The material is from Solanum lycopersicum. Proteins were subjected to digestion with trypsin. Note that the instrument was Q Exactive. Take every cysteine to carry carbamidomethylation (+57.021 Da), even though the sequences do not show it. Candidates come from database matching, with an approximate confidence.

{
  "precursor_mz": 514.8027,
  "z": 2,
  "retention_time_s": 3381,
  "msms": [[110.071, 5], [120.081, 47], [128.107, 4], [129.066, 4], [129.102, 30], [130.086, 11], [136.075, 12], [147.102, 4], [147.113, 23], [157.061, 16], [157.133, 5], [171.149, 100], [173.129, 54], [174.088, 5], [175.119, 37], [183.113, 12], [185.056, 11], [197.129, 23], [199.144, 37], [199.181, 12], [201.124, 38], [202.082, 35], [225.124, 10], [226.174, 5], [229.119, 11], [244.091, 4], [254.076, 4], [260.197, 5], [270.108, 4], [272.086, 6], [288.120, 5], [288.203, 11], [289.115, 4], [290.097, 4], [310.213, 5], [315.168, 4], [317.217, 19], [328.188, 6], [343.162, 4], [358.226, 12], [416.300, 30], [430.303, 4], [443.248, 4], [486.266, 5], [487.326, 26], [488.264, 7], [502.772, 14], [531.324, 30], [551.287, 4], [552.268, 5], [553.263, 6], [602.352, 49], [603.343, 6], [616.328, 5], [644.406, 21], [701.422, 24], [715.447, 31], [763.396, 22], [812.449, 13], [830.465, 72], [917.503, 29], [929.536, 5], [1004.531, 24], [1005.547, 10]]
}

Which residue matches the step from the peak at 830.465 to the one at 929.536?
The residue matching the gap of 99.071 is valine (V), residue mass 99.068.

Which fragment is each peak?
y1 147.113, y2 260.197, y3 317.217, y4 430.303, y5 487.326, y6 602.352, y7 701.422, y8 830.465, y9 929.536, b2 199.144, b3 328.188, y1-H2O 129.102, y1-NH3 130.086, y8-H2O 812.449, a2 171.149, int. N(deam)GLG 343.162

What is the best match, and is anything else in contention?
VVEVN(deam)GLGIK
Estimated confidence: firm
Other possibilities: nothing close

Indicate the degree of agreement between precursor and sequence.
Compared with the calculated m/z (514.8030), the error amounts to -0.5 ppm.

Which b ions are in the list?
b2 and b3.